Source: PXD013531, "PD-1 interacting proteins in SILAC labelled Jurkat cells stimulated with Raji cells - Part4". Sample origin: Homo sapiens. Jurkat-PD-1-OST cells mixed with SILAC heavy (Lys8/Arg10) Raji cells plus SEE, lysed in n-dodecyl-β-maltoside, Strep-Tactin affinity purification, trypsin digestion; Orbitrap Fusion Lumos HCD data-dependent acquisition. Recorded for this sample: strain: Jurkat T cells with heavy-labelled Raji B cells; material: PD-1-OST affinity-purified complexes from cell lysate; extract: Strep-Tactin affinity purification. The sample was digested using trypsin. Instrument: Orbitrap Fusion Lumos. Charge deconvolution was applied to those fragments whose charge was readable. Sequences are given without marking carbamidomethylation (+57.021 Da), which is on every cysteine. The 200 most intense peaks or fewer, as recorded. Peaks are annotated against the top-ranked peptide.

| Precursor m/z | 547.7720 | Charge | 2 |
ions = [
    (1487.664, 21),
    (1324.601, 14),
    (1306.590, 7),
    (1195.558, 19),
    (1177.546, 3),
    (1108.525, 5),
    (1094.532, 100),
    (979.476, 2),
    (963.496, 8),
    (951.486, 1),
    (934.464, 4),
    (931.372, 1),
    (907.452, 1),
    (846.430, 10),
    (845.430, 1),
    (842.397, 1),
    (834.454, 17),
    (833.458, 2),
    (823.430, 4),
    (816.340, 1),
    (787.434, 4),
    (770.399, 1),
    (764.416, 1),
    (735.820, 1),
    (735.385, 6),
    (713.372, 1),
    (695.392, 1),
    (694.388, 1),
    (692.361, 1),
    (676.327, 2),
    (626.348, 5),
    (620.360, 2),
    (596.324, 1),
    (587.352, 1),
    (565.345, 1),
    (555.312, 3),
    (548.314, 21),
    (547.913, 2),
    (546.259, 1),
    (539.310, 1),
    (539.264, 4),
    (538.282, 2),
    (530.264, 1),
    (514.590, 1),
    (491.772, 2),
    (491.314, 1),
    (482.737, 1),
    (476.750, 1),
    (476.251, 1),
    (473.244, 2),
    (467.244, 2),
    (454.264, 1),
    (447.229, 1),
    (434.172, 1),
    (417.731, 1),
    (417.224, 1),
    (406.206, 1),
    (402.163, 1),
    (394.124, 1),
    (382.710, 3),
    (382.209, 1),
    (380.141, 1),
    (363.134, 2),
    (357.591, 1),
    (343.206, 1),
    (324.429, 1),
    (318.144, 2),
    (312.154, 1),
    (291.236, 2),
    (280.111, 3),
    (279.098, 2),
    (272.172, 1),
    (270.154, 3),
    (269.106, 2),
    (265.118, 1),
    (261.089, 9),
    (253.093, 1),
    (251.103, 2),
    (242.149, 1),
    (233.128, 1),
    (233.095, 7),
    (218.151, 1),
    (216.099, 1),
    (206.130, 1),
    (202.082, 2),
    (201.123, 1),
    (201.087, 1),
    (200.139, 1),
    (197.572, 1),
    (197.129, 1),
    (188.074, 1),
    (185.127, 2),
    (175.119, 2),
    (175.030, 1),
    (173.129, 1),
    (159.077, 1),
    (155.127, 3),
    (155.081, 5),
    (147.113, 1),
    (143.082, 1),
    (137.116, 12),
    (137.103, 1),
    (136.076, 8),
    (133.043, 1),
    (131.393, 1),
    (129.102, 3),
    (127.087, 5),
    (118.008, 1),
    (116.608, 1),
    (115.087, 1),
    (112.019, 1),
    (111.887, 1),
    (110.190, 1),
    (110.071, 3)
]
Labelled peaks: 155.127 [y1], 291.236 [y2], 491.314 [y4], 620.360 [y5], 735.385 [y6], 834.454 [y7], 417.731 [y7^2], 963.496 [y8], 261.089 [b2], 137.116 [y1-H2O], 473.244 [y8-H2O^2], 233.095 [a2], 1094.532 [p]
Candidate peptides:
* MEVDEAEK(+8)K(+8) (prob. 0.99)
Modified residues: a heavy SILAC label on K8 and a heavy SILAC label on K9; Molecular formula: C32[13C]12H75N7[15N]4O18S; Precursor error: -0.2 ppm; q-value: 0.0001; Protein match: 26S proteasome non-ATPase regulatory subunit 1 (PSMD1, Q99460); Observed mass: 1093.529 Da; Order taken from the database: A6-E7